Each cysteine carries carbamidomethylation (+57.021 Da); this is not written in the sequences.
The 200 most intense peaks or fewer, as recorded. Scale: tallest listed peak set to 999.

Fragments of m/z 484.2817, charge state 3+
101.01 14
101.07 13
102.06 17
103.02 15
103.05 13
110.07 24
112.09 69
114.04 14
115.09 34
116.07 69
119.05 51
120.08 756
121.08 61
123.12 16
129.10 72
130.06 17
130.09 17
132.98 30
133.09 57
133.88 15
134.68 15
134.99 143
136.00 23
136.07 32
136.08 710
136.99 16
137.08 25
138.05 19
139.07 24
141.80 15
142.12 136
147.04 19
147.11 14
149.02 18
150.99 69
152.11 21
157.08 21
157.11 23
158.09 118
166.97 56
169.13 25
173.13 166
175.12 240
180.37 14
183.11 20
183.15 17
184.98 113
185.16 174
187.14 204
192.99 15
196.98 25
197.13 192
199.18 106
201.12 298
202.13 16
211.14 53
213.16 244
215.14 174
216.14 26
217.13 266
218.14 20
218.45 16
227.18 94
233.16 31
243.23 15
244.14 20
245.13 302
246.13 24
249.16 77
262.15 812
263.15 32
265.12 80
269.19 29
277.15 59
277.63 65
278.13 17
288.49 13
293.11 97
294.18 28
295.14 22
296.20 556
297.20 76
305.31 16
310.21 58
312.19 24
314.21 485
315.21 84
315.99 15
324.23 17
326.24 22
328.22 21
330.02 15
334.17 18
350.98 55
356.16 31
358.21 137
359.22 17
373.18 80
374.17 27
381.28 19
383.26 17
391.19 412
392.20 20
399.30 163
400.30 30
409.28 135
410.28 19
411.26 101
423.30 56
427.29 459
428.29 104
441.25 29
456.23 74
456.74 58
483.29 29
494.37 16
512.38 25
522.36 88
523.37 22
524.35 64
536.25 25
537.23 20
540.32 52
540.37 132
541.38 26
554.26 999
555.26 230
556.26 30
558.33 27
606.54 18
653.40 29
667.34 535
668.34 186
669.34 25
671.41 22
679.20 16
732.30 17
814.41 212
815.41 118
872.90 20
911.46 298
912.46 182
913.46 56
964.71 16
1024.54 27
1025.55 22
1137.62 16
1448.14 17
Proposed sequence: ITVIIPFLYESR, 99%
Calculated monoisotopic mass: 1449.8232 Da; Error: +0.1 ppm; Cleavages seen: 10 of 11; Precursor neutral mass: 1449.823 Da; Order not shown by the fragments: I1-T2
Peak identities: 102.06 immonium E, 112.09 immonium R-NH3, 120.08 immonium F, 121.08 immonium F isotope, 136.08 immonium Y, 137.08 immonium Y isotope, 157.11 y1-H2O, 158.09 y1-NH3, 173.13 internal TV-CO, 175.12 y1, 183.11 internal TV-H2O, 183.15 internal IP-CO, 185.16 internal VI-CO, 187.14 a2, 197.13 b2-H2O, 199.18 internal II-CO, 201.12 internal TV, 202.13 internal TV isotope, 211.14 internal IP, 213.16 internal VI, 215.14 b2, 216.14 b2 isotope, 217.13 internal PF-CO, 218.14 internal PF-CO isotope, 227.18 internal II, 244.14 y2-H2O, 245.13 internal PF, 246.13 internal PF isotope, 249.16 internal LY-CO, 262.15 y2, 263.15 y2 isotope, 265.12 internal YE-CO, 277.15 internal LY, 277.63 y4++, 278.13 y4++ isotope, 293.11 internal YE, 296.20 b3-H2O, 297.20 b3-H2O isotope, 314.21 b3, 315.21 b3 isotope, 324.23 internal IIP, 326.24 internal VII, 334.17 y5++, 358.21 internal IPF, 359.22 internal IPF isotope, 373.18 y3-H2O, 374.17 y3-NH3, 391.19 y3, 392.20 y3 isotope, 399.30 a4, 400.30 a4 isotope, 409.28 b4-H2O, 410.28 b4-H2O isotope, 423.30 internal VIIP, 427.29 b4, 428.29 b4 isotope, 456.23 y7++, 456.74 y7++ isotope, 512.38 a5, 522.36 b5-H2O, 523.37 b5-H2O isotope, 536.25 y4-H2O, 537.23 y4-NH3, 540.37 b5, 541.38 b5 isotope, 554.26 y4, 555.26 y4 isotope, 556.26 y4 2nd isotope, 667.34 y5, 668.34 y5 isotope, 669.34 y5 2nd isotope, 814.41 y6, 815.41 y6 isotope, 911.46 y7, 912.46 y7 isotope, 913.46 y7 2nd isotope, 1024.54 y8, 1025.55 y8 isotope

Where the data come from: The material is from Roseburia intestinalis L1-82. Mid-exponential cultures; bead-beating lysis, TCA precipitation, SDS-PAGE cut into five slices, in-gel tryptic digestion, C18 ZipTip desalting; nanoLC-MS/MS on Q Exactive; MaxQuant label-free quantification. Sample details: strain: L1-82; genome: PRJNA30005; medium: YCFA with 0.5% glucose; time: mid-exponential phase. Digestion protease: trypsin. Setup: Q Exactive, HCD.